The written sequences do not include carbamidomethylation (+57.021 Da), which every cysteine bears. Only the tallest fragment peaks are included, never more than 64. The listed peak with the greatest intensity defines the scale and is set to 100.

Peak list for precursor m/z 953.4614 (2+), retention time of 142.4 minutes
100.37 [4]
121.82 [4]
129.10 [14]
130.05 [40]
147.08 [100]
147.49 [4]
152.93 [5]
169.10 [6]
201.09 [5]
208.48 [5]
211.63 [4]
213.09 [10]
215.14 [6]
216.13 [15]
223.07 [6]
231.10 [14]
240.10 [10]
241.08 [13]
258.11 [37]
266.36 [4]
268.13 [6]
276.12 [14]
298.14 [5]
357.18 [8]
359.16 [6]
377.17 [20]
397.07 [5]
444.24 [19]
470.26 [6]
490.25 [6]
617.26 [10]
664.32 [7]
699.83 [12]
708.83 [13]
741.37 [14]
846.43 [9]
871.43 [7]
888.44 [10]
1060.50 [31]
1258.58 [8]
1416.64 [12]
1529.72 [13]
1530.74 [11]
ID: SKLDPAEFGDPTSAITEQ (0.99)
Modified residues: none
Theoretical neutral mass: 1904.9004 Da
Precursor error: +4.1 ppm
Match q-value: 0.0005
Protein: Lipoxygenase (LOC112292633, A9U1H4)
Residues: 451-468
Precursor neutral mass: 1904.908 Da
Residues the ladder does not order: S1-K2, L3-D4, P5-E7, G9-D10, P11-T12, S13-A14
What each peak is: 130.05 is y1-17 | 147.08 is y1 | 169.10 is int PA | 201.09 is int AE | 213.09 is int DP | 215.14 is int IT | 216.13 is b2 | 231.10 is int TE | 258.11 is y2-18 | 276.12 is y2 | 298.14 is int PAE | 357.18 is int PTSA | 359.16 is y3-18 | 377.17 is y3 | 444.24 is b4 | 470.26 is int PTSAI | 490.25 is y4 | 617.26 is int PAEFGD | 699.83 is b14-18^2 | 708.83 is b14^2 | 741.37 is b7 | 846.43 is y8 | 888.44 is b8 | 1060.50 is b10 | 1258.58 is b12 | 1416.64 is b14

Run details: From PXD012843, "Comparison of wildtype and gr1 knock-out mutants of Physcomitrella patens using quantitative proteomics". The sample was prepared from Physcomitrium patens. Peptides were produced with trypsin as the protease. The fragmentation method was HCD, and the measurements were made on Q Exactive.